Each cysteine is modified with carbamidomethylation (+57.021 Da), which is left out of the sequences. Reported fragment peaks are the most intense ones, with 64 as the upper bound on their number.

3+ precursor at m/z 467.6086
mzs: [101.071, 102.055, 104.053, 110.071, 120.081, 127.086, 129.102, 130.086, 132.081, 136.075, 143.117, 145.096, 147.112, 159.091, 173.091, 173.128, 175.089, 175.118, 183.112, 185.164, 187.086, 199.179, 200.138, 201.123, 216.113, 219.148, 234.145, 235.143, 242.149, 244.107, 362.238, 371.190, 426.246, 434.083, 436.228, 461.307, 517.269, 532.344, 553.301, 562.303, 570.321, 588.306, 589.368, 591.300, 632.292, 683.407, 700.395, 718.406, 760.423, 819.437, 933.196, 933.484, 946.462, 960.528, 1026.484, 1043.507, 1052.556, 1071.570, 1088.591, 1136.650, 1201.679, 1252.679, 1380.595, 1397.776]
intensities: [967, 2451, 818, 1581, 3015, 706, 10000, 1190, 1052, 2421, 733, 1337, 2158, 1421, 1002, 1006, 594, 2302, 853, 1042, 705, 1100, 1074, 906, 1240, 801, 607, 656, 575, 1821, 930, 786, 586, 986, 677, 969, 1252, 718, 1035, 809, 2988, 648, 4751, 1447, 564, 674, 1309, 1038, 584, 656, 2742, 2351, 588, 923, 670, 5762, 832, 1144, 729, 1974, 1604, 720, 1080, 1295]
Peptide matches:
#1 AKLQELEGAVKSK: 0.99
Modifications: none
Formula: C61H109N17O20
Mass error: +0.4 ppm
Share of listed intensity explained: 42%
Bonds covered: 11 of 12
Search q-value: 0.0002
Protein match: Myosin-10 (MYH10, P35580)
Location: 1799-1811
Observed mass: 1399.804 Da
Order not shown by the fragments: A1-K2
Marked peaks:
- imm. Q, 101.07
- imm. E, 102.06
- y1-H2O, 129.10
- y1-NH3, 130.09
- y1, 147.11
- b2-NH3, 183.11
- b2, 200.14
- y2, 234.15
- y3, 362.24
- internal LQE, 371.19
- y4, 461.31
- y5, 532.34
- b5-NH3, 553.30
- b5, 570.32
- y6, 589.37
- b6, 683.41
- y7-H2O, 700.40
- y7, 718.41
- y9, 960.53
- y10-NH3, 1071.57
- y10, 1088.59
- y11, 1201.68

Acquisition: Species sampled: Homo sapiens. Digest: trypsin. Instrument = Q Exactive. Multiply charged fragments may be listed at their singly charged m/z, since the data were charge-deconvoluted.